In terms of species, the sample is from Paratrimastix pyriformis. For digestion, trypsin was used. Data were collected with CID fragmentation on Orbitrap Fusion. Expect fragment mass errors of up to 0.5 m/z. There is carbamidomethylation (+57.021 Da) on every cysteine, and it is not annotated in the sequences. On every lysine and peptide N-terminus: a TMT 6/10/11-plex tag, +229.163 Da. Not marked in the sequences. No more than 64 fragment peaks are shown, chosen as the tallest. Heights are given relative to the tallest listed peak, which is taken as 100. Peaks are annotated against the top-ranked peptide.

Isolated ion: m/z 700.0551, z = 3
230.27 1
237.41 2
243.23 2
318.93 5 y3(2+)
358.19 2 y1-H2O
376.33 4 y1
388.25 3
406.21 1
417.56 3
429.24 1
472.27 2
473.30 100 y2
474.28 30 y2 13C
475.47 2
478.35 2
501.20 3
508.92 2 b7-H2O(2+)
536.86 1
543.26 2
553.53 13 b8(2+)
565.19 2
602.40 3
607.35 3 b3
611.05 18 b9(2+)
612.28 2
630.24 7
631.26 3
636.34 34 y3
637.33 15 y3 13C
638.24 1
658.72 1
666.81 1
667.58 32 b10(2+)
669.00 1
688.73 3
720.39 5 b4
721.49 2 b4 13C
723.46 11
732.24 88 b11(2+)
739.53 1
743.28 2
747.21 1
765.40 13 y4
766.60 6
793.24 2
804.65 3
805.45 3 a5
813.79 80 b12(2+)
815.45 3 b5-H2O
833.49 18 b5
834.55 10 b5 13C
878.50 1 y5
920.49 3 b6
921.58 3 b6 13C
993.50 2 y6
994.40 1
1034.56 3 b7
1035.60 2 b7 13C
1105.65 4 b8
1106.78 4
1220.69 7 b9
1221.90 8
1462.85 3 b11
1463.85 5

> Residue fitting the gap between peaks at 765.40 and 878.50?
Gap of 113.10 observed, consistent with residue mass 113.08 for leucine or isoleucine (L/I).

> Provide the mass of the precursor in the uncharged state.
The expression (m/z − 1.00728) × 3 evaluates to 2097.143 Da.

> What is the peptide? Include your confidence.
TFELLSNADLEYPK [0.99]

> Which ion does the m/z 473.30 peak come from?
m/z 473.30 represents y2, namely the last 2 residues (PK), charge 1+.

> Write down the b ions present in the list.
b3, b4, b5, b6, b7, b8, b9, b10, b11 and b12.